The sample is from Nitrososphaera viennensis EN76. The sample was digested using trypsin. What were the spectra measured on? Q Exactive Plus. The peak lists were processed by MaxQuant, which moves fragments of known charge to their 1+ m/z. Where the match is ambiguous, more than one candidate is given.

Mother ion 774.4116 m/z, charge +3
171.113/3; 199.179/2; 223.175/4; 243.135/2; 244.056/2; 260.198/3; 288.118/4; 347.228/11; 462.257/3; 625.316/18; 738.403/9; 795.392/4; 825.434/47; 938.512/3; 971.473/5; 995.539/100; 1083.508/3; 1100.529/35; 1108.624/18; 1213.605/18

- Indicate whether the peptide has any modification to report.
  No reportable modification.

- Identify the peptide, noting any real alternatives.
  {"EKVNENVSAEILGISLYDSIK": "very strong"}

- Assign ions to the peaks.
  int LG (171.113) | int EI (243.135) | y(2) (260.198) | int SAE (288.118) | y(3) (347.228) | y(4) (462.257) | y(5) (625.316) | y(6) (738.403) | b(7)-H2O (795.392) | y(7) (825.434) | y(8) (938.512) | b(9) (971.473) | y(9) (995.539) | b(10)-NH3 (1083.508) | b(10) (1100.529) | y(10) (1108.624) | b(11) (1213.605)

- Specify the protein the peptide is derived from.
  Putative adenylate kinase (NVIE_022570, A0A060HIW5), residues 117 to 137.